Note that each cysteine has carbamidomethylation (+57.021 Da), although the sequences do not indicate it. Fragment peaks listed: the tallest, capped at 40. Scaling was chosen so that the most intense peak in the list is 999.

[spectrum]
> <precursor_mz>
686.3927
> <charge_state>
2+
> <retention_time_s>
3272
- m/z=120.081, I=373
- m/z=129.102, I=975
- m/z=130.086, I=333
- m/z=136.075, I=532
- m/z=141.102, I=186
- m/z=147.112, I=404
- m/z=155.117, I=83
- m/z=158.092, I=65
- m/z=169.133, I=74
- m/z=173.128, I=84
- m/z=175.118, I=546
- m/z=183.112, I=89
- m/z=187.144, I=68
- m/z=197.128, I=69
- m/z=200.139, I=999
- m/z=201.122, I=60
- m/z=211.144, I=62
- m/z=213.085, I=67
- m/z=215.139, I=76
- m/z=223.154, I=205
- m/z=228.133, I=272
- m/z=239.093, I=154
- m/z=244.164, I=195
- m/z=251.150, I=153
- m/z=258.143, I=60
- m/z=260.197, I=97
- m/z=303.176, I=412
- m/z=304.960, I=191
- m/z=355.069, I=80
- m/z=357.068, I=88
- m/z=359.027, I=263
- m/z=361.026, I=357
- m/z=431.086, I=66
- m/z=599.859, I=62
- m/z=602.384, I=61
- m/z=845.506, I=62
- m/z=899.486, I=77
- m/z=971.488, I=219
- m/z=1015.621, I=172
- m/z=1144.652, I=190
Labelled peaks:
a2 200.139
y1-H2O 129.102
y1 147.112
y1-NH3 130.086
b2 228.133
y10 1144.652
y2 260.197
y7 845.506
y5 602.384
Rank 1: NIEGIDKLTQLK
Est. probability: 99%
Competing matches: none found
Molecular formula: C60H106N16O20
Calculated mass: 1370.7769 Da
Explained intensity: 40%
Backbone bonds with an ion: 5 of 11
Source protein: Protein phosphatase 1 regulatory subunit 7 (Ppp1r7, Q3UM45)
Protein's organism: Mus musculus
Precursor neutral mass: 1370.771 Da

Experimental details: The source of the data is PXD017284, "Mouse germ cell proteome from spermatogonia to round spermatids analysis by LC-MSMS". Species: Mus musculus. Sample conditions: material: male germ cells; fraction: fraction 3. Proteolysis: trypsin. Tandem mass spectra were obtained on Q Exactive HF by means of HCD fragmentation.